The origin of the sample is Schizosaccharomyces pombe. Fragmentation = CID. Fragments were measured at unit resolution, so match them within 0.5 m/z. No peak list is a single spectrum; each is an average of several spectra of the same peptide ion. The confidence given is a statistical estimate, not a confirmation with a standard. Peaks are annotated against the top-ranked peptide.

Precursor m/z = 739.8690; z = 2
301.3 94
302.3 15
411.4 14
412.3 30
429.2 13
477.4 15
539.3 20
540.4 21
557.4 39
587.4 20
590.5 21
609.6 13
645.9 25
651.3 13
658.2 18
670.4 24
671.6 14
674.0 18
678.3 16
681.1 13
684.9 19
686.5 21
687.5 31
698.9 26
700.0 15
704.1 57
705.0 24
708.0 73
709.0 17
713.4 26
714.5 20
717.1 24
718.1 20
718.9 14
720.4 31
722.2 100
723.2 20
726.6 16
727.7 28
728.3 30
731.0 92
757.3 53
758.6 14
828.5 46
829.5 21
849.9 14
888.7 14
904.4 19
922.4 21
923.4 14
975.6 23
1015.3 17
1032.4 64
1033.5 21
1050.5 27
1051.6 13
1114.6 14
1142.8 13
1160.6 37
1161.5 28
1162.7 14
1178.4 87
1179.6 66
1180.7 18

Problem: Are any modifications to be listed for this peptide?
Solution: Yep: oxidation on M6.

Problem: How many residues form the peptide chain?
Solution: The peptide has 14 residues.

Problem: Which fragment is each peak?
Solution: 301.3 y3, 429.2 y4 or b4-H2O, 539.3 y5-H2O, 557.4 y5, 590.5 y11++, 651.3 b6, 670.4 y6, 722.2 b7, 723.2 b7 isotope, 731.0 p-H2O++, 757.3 y7, 828.5 y8, 829.5 y8 isotope, 904.4 b9-H2O, 922.4 b9, 923.4 b9 isotope, 975.6 y9, 1032.4 y10, 1050.5 b10, 1051.6 b10 isotope, 1160.6 b11-H2O, 1178.4 b11, 1179.6 y11, 1180.7 y11 isotope

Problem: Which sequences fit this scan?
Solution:
1. IGEFGM[Oxidation]ASIQQPGK	very strong

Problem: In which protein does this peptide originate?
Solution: Mitosis inducer protein kinase cdr2 (cdr2, P87050), residues 149 to 162.

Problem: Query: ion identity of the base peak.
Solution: At m/z 722.2: b7, corresponding to the first 7 residues (IGEFGMA), charge 1+.

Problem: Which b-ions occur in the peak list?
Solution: b6, b7, b9, b10 and b11.

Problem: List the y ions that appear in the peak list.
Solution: y3, y5, y6, y7, y8, y9, y10 and y11.